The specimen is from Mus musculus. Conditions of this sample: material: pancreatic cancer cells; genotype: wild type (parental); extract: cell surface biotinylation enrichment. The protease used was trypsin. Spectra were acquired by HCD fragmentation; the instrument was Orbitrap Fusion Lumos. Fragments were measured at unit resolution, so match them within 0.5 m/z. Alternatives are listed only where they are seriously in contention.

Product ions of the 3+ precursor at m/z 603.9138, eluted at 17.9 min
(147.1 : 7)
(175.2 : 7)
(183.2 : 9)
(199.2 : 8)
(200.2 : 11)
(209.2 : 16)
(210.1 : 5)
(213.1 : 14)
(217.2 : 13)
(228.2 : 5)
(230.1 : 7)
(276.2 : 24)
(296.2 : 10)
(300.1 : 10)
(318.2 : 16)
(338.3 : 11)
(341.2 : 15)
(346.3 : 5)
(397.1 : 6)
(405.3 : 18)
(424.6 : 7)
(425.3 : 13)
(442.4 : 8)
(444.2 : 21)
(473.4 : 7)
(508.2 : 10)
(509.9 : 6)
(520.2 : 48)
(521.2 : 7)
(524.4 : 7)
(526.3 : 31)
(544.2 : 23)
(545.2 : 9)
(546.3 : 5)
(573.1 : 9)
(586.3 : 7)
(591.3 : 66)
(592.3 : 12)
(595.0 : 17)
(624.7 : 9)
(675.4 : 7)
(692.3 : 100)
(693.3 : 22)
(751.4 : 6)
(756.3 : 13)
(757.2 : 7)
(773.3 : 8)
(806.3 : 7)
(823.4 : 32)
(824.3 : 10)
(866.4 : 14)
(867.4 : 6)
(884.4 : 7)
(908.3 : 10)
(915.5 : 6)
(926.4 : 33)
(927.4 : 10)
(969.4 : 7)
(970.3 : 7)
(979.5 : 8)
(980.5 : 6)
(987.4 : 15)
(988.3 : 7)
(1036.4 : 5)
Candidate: EPSETPDQCMTADETR
Posterior probability: 99%
Next best: n/a
Calculated monoisotopic mass: 1808.7193 Da
Mass error: +0.2 ppm
Backbone bonds with an ion: 10 of 15
From protein: CD44 antigen (Cd44, P15379)
Position in protein: 752-767
Organism: Mus musculus
Neutral mass: 1808.720 Da
Order not shown by the fragments: E1-T5, P6-D7
Labelled peaks: 692.3 y6; 591.3 y5; 520.2 y4; 926.4 y8; 823.4 y7; 526.3 b5-H2O; 276.2 y2; 544.2 b5; 693.3 y6 isotope; 405.3 y3; 209.2 b2-H2O; 987.4 b9; 866.4 b8-H2O; 756.3 b7; 425.3 b4-H2O; 592.3 y5 isotope; 824.3 y7 isotope; 296.2 b3-H2O or y5++; 927.4 y8 isotope; 545.2 b5 isotope; 624.7 y11-H2O++; 199.2 a2; 757.2 b7 isotope; 970.3 b9-NH3; 175.2 y1; 969.4 b9-H2O; 521.2 y4 isotope; 988.3 b9 isotope; 806.3 y7-NH3; 884.4 b8